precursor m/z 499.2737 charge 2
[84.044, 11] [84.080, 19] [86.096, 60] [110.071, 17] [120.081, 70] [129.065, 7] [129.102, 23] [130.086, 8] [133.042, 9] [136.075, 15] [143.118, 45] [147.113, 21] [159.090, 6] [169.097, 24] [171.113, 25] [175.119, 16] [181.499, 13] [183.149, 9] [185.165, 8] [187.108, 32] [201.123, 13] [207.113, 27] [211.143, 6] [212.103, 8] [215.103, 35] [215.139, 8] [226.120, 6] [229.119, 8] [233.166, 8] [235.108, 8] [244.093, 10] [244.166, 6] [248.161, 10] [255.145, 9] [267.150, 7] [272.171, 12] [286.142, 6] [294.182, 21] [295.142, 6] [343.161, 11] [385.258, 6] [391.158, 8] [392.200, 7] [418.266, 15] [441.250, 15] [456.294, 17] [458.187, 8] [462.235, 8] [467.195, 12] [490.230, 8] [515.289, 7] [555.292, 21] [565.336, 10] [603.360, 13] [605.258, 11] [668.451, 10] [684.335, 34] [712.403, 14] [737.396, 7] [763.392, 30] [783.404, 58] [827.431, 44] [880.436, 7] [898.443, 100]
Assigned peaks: 147.113 -> y1; 248.161 -> y2; 418.266 -> y4; 565.336 -> y5; 712.403 -> y6; 827.431 -> y7; 171.113 -> b2; 286.142 -> b3; 129.102 -> y1-H2O; 130.086 -> y1-NH3; 201.123 -> y4-NH3++; 143.118 -> a2; 467.195 -> int DFFG; 84.080 -> immonium K-NH3; 86.096 -> immonium L/I; 120.081 -> immonium F
Putative IDs:
- VADFFGLTK, probability 0.99
Elemental formula: C48H72N10O13
Precursor error: +4.8 ppm
Bonds covered: 6 of 8
Protein match: 30S ribosomal protein S5, putative (TGME49_285970, S8F5G8)
Location: 662-670
Species: Toxoplasma gondii
Measured neutral mass: 996.533 Da
Likely co-fragmented peptide: VDVENFFK, 2+, precursor 499.25. Ions: 215.103 -> b2; 294.182 -> y2; 441.250 -> y3; 555.292 -> y4; 684.335 -> y5; 783.404 -> y6

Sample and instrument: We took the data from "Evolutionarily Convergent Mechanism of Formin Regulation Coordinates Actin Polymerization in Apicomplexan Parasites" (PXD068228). Sample organism: Toxoplasma gondii ME49. Experimental condition: strain: ME49; extract: in-gel tryptic digest. Proteins were cut into peptides with trypsin. MS/MS acquired on Orbitrap Eclipse.